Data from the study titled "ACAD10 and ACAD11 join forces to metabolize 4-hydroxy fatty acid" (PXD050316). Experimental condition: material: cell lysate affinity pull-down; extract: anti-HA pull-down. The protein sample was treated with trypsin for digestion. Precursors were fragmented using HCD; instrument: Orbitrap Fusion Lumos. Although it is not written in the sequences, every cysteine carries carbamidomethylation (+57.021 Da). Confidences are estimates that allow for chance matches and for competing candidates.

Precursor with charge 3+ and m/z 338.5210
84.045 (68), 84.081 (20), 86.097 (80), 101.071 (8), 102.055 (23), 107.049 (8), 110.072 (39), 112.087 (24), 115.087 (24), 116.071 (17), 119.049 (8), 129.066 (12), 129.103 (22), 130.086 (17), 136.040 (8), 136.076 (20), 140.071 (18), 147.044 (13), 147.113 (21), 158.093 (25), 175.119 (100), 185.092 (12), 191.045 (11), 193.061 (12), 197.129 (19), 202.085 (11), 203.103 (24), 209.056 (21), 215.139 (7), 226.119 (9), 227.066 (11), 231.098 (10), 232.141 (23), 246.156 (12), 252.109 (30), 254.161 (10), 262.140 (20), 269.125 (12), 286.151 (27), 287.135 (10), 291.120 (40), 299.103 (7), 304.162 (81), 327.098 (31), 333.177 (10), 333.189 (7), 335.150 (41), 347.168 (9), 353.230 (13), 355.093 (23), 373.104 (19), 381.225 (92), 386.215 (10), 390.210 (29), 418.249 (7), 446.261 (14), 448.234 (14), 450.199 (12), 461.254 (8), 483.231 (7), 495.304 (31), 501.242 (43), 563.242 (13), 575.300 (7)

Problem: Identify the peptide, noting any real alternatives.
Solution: ELRPQGSAR [0.99]

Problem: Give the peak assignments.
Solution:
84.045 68 imm E-H2O
84.081 20 ?
86.097 80 imm L/I
101.071 8 imm Q
102.055 23 a1
107.049 8 ?
110.072 39 ?
112.087 24 imm R-NH3
115.087 24 ?
116.071 17 ?
119.049 8 ?
129.066 12 ?
129.103 22 ?
130.086 17 ?
136.040 8 ?
136.076 20 ?
140.071 18 ?
147.044 13 ?
147.113 21 ?
158.093 25 y1-NH3
175.119 100 y1
185.092 12 ?
191.045 11 ?
193.061 12 ?
197.129 19 ?
202.085 11 ?
203.103 24 ?
209.056 21 ?
215.139 7 a2
226.119 9 ?
227.066 11 ?
231.098 10 ?
232.141 23 ?
246.156 12 y2
252.109 30 ?
254.161 10 ?
262.140 20 ?
269.125 12 ?
286.151 27 ?
287.135 10 ?
291.120 40 ?
299.103 7 ?
304.162 81 b5-NH3++
327.098 31 ?
333.177 10 ?
333.189 7 y3
335.150 41 ?
347.168 9 ?
353.230 13 ?
355.093 23 ?
373.104 19 ?
381.225 92 b3-H2O
386.215 10 y7++
390.210 29 y4
418.249 7 ?
446.261 14 ?
448.234 14 ?
450.199 12 ?
461.254 8 ?
483.231 7 ?
495.304 31 internal LRPQ
501.242 43 y5-NH3
563.242 13 ?
575.300 7 ?

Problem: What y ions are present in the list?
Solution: y1, y2, y3, y4 and y7.

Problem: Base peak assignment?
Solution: At m/z 175.119 the ion is y1, which denotes the last residue (R), charge 1+.